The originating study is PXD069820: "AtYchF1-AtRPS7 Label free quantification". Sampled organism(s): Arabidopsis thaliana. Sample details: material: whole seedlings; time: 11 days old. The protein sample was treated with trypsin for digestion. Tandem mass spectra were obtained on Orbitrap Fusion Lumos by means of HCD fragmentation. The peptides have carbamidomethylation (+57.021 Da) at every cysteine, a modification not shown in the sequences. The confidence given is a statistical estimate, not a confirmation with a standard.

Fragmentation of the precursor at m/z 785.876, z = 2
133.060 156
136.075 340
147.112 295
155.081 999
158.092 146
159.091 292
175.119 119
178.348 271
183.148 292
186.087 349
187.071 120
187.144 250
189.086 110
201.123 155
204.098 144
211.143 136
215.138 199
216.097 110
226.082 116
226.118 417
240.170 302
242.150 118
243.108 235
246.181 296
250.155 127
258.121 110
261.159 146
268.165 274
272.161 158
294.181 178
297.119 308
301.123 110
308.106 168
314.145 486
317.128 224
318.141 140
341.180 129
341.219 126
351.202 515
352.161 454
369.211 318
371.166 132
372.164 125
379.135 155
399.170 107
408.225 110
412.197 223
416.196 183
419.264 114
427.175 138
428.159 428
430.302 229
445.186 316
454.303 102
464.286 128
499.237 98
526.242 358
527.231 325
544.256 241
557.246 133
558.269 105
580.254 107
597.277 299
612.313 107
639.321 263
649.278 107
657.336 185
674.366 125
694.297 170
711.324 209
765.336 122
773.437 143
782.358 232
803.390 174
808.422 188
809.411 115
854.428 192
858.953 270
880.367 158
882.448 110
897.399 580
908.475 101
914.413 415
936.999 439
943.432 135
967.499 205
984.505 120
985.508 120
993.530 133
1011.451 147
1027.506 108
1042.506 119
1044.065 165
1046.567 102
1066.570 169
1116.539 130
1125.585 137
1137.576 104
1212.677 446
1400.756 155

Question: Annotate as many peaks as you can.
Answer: 133.060 y1+ | 204.098 y2+ | 318.141 y3+ | 914.413 y8+ | 1027.506 y9+ | 243.108 b2+ | 314.145 b3+ | 445.186 b4+ | 544.256 b5+ | 657.336 b6+ | 882.448 b8+ | 186.087 y2-H2O+ | 187.071 y2-NH3+ | 371.166 y4-H2O+ | 226.082 b2-NH3+ | 297.119 b3-NH3+ | 427.175 b4-H2O+ | 428.159 b4-NH3+ | 526.242 b5-H2O+ | 527.231 b5-NH3+ | 639.321 b6-H2O+ | 317.128 int(NAM) | 372.164 int(WNA) | 412.197 int(PQW) | 416.196 int(NAMV) | 597.277 int(PQWNA) | 711.324 int(PQWNAN) | 159.091 imm(W)

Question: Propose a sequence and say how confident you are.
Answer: QNAMVLPQWNANAN, 99%

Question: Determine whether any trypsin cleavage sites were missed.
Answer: Missed sites: 0.